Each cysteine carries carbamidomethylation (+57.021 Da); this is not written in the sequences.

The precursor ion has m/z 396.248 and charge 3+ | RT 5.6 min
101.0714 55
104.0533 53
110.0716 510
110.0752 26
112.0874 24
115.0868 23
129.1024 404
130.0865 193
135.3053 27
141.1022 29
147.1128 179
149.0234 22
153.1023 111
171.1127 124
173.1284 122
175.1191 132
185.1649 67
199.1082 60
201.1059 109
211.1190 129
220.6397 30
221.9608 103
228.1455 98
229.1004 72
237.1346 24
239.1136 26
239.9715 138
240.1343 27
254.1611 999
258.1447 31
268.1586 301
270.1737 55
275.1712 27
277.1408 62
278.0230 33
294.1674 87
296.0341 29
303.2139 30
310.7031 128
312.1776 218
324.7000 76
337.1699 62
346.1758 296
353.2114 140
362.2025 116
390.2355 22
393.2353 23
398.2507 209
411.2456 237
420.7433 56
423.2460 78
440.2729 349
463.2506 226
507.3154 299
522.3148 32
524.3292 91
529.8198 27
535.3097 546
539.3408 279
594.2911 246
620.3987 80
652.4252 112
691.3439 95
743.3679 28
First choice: ARLGHLVHRK (confidence 99%)
PTMs: none
Molecular formula: C52H91N21O11
Backbone bonds with an ion: 7 of 9
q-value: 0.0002
Species: Mus musculus
Ions assigned:
imm H	110.0716
imm R-NH3	112.0874
y1-H2O	129.1024
y1-NH3	130.0865
y1	147.1128
b2-NH3	211.1190
y3++	220.6397
b2	228.1455
b5++	268.1586
y4++	270.1737
y2	303.2139
b6++	324.7000
int VHR	393.2353
b4	398.2507
y3-NH3	423.2460
y3	440.2729
a5	507.3154
y4-NH3	522.3148
b5	535.3097
y4	539.3408
y5	652.4252

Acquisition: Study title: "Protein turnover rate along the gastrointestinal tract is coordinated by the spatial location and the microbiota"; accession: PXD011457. In terms of species, the sample is from Mus musculus. enzyme=trypsin. Fragmentation was carried out by HCD.